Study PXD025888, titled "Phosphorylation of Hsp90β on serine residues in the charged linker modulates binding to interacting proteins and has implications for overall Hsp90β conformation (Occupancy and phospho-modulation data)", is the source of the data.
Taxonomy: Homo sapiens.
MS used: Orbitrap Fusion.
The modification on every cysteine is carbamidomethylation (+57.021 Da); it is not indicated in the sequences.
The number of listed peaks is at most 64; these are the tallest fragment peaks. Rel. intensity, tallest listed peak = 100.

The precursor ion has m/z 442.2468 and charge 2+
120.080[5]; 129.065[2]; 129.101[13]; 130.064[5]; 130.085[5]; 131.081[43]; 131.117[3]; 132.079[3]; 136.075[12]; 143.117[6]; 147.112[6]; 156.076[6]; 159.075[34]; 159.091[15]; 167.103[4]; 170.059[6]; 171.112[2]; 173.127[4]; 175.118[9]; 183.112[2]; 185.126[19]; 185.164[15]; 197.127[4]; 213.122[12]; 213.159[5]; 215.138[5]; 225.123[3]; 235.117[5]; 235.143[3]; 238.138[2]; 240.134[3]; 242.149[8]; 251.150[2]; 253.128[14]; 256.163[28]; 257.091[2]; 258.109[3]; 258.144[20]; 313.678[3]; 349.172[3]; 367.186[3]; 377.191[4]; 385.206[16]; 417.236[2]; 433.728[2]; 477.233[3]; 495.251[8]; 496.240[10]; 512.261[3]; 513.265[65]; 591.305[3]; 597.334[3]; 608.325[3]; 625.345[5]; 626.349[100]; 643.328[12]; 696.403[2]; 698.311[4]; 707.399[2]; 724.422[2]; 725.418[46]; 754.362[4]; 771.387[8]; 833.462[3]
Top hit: SAVLQEAR(+10)
P(correct): 0.99
Precursor error: -0.9 ppm | Matched intensity: 67% | Measured neutral mass: 882.479 Da | Residues the ladder does not order: S1-A2
What each peak is: y1+ = 185.126 | y2+ = 256.163 | y3+ = 385.206 | y4+ = 513.265 | y5+ = 626.349 | y5++ = 313.678 | y6+ = 725.418 | b2+ = 159.075 | b3+ = 258.144 | y4-H2O+ = 495.251 | y4-NH3+ = 496.240 | y6-H2O+ = 707.399 | b3-H2O+ = 240.134 | a2+ = 131.081 | precursor-NH3++ = 433.728 | internal AV-CO = 143.117 | internal AV = 171.112 | internal VL-CO = 185.164 | internal VL = 213.159 | internal LQ = 242.149 | internal QE = 258.109